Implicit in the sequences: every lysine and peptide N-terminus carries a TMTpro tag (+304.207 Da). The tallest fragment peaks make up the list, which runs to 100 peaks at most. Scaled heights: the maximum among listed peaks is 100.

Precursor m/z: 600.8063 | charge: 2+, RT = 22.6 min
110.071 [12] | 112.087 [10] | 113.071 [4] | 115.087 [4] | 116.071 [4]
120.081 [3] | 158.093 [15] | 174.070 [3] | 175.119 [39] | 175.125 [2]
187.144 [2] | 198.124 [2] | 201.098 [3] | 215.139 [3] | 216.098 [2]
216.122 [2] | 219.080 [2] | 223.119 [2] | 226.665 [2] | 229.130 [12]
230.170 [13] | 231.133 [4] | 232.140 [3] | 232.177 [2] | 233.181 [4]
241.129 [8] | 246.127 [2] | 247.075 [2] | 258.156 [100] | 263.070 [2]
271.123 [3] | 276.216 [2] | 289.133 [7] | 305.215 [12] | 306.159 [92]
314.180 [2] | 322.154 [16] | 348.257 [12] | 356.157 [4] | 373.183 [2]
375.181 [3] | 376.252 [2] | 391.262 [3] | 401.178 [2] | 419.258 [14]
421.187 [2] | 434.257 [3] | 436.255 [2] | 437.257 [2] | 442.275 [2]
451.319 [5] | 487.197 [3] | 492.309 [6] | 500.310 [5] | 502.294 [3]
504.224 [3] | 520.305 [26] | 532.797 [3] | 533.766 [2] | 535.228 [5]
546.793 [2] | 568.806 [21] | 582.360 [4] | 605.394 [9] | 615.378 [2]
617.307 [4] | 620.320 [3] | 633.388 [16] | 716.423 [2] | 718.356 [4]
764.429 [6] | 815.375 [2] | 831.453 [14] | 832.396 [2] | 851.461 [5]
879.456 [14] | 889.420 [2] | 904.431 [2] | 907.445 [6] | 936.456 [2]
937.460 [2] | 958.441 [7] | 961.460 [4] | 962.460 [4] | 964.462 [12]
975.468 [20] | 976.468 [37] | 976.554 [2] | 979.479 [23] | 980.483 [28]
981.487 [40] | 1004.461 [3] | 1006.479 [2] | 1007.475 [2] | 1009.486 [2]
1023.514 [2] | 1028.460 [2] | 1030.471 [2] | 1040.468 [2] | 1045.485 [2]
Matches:
1) NTLM[Oxidation]DMR | high
2) NTLMDM[Oxidation]R | very low
Elemental formula: C42[13C]7H86N12[15N]2O16S2
Calculated mass: 1199.5963 Da
Precursor mass error: +1.4 ppm
Bonds covered: 6 of 6
Order not fixed by the main ion series: none
Fragment annotation under the best match: 112.087 immonium R-NH3, 158.093 y(1)-NH3, 175.119 y(1), 289.133 y(2)-NH3, 305.215 intact tag, 306.159 y(2), 391.262 a(1), 419.258 b(1), 421.187 y(3), 492.309 a(2), 502.294 b(2)-H2O, 504.224 y(4)-CH4SO, 520.305 b(2), 568.806 precursor-CH4SO^2+, 605.394 a(3), 615.378 b(3)-H2O, 617.307 y(5)-CH4SO, 633.388 b(3), 716.423 b(4)-CH4SO, 718.356 y(6)-CH4SO, 831.453 b(5)-CH4SO

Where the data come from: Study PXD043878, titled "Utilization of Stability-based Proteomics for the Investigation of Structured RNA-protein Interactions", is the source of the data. Source species: Homo sapiens. The protease used was trypsin. Acquired on Orbitrap Exploris 480 with HCD.